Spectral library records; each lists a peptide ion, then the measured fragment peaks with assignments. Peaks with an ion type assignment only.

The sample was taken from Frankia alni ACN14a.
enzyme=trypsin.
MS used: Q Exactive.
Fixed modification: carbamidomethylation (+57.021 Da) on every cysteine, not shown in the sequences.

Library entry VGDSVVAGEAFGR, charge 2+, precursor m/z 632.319
120.081/4.9% Imm-F
129.102/27.5% a2
157.097/9.5% b2
175.119/6.1% y1
187.107/6.1% int(SV)
260.089/7.2% int(GDS)
272.124/17.9% b3
331.162/5.9% a4
341.146/33.5% b4-H2O
359.156/21.3% b4
430.231/13.2% a5
440.214/15.2% b5-H2O
450.246/14.6% y4
458.225/11.8% b5
636.310/50.2% y6
707.347/78.4% y7
806.415/100.0% y8
905.480/13.9% y9
992.512/11.2% y10
1164.573/8.8% y12
Confidence: confident, 99%

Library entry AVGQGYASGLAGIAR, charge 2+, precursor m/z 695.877
101.071/6.6% Imm-Q
136.076/5.0% Imm-Y
143.118/58.6% a2
171.113/49.9% b2
175.119/16.2% y1
186.087/27.5% int(GQ)
228.134/6.4% b3
243.109/15.9% int(GQG)
246.156/13.0% y2
285.155/6.8% int(VGQ)
292.130/6.0% int(GYA)
356.193/6.0% b4
416.261/15.7% y4
487.299/21.5% y5
573.309/8.2% y12-H2O^2
600.383/6.1% y6
602.307/6.3% y13-NH3^2
657.404/39.1% y7
744.437/72.9% y8
815.474/87.7% y9
978.537/35.0% y10
1035.558/100.0% y11
1203.613/5.2% y13-NH3
1220.641/30.6% y13
Confidence: confident, 99%

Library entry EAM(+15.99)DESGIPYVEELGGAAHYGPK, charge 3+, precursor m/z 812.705
173.092/8.2% a2
229.119/8.1% int(VE)
233.128/23.4% int(PY-CO)
261.123/31.7% int(PY)
263.070/13.2% int(M(+15.99)D)
301.188/11.8% y3
330.112/50.1% b3-H2O
360.192/21.3% int(PYV)
392.112/8.6% int(M(+15.99)DE)
445.139/29.0% b4-H2O
464.252/16.8% y4
489.233/22.1% int(PYVE)
574.180/14.1% b5-H2O
601.309/13.6% y5
618.276/21.0% int(PYVEE)
672.346/14.0% y6
731.363/9.9% int(PYVEEL)
743.383/8.9% y7
794.394/64.9% y15^2
800.405/22.8% y8
849.330/11.8% b8
857.426/100.0% y9
970.512/35.7% y10
1099.554/23.8% y11
1228.596/37.0% y12
1327.662/20.3% y13
1587.782/30.6% y15
Confidence: confident, 99%

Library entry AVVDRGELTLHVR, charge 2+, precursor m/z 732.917
110.072/49.0% Imm-H
143.118/27.0% a2
171.112/26.2% b2
175.119/96.5% y1
540.823/100.0% y9^2
596.328/39.7% b11^2
723.916/28.9% parent-H2O^2
724.406/91.8% parent-NH3^2
727.369/14.3% b7
738.461/18.0% y6
924.528/37.9% y8
1054.587/33.9% b10
1178.631/24.4% y10-NH3
1191.638/21.3% b11
1262.726/20.5% a12
1290.716/16.1% b12
Confidence: confident, 99%